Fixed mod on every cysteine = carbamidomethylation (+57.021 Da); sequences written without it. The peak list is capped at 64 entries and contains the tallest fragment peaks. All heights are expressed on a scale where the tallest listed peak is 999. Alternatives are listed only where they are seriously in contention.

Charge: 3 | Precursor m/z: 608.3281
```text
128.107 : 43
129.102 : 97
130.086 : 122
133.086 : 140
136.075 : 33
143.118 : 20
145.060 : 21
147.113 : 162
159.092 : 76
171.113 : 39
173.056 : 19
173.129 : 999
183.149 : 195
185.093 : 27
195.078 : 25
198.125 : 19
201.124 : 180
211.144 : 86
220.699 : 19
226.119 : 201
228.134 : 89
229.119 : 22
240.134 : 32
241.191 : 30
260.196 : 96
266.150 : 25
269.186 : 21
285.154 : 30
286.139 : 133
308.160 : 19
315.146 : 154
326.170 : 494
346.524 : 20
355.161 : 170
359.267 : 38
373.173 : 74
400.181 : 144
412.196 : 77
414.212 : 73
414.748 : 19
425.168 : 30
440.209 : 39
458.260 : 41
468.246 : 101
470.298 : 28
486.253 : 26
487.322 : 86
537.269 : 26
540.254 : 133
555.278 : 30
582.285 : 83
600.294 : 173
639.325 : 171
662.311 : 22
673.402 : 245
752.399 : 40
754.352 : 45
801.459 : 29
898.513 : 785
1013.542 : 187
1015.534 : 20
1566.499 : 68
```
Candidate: SIDGLNPLDPQWQVIK, 0.99
Formula: C83H131N21O25
Monoisotopic mass: 1821.9625 Da
Share of listed intensity explained: 88%
Backbone bonds with an ion: 12 of 15
Precursor neutral mass: 1821.962 Da
Order not fixed by the main ion series: S1-I2, D3-G4, P7-L8
Interpreted peaks:
```text
128.107 : 43 "unassigned"
129.102 : 97 "y1-H2O"
130.086 : 122 "y1-NH3"
133.086 : 140 "unassigned"
136.075 : 33 "unassigned"
143.118 : 20 "int. GL-CO"
145.060 : 21 "int. DG-CO"
147.113 : 162 "y1"
159.092 : 76 "Imm-W"
171.113 : 39 "int. GL"
173.056 : 19 "int. DG"
173.129 : 999 "a2"
183.149 : 195 "int. PL-CO"
185.093 : 27 "unassigned"
195.078 : 25 "unassigned"
198.125 : 19 "int. PQ-CO"
201.124 : 180 "b2"
211.144 : 86 "int. PL"
220.699 : 19 "unassigned"
226.119 : 201 "int. PQ"
228.134 : 89 "int. LN"
229.119 : 22 "int. ID"
240.134 : 32 "unassigned"
241.191 : 30 "unassigned"
260.196 : 96 "y2"
266.150 : 25 "unassigned"
269.186 : 21 "unassigned"
285.154 : 30 "int. GLN"
286.139 : 133 "int. IDG"
308.160 : 19 "unassigned"
315.146 : 154 "int. QW"
326.170 : 494 "int. PLD"
346.524 : 20 "unassigned"
355.161 : 170 "b4-H2O"
359.267 : 38 "y3"
373.173 : 74 "b4"
400.181 : 144 "int. DGLN"
412.196 : 77 "int. PQW"
414.212 : 73 "int. WQV"
414.748 : 19 "unassigned"
425.168 : 30 "unassigned"
440.209 : 39 "unassigned"
458.260 : 41 "a5"
468.246 : 101 "b5-H2O"
470.298 : 28 "y4-NH3"
486.253 : 26 "b5"
487.322 : 86 "y4"
537.269 : 26 "unassigned"
540.254 : 133 "int. PQWQ"
555.278 : 30 "unassigned"
582.285 : 83 "b6-H2O"
600.294 : 173 "b6"
639.325 : 171 "int. PQWQV"
662.311 : 22 "unassigned"
673.402 : 245 "y5"
752.399 : 40 "unassigned"
754.352 : 45 "unassigned"
801.459 : 29 "y6"
898.513 : 785 "y7"
1013.542 : 187 "y8"
1015.534 : 20 "unassigned"
1566.499 : 68 "unassigned"
```

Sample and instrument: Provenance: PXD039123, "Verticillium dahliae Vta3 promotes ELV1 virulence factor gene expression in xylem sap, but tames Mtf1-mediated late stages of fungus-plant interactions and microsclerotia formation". The sample is from Verticillium dahliae JR2. Sample conditions: strain: JR2; material: mycelium; medium: potato dextrose medium; time: 5 days growth; extract: GFP-Trap pull-down eluate. For digestion, trypsin was used. Analysis was carried out on Q Exactive HF. These are deconvoluted peaks, so an ion of higher charge, the precursor included, can appear at its 1+ m/z.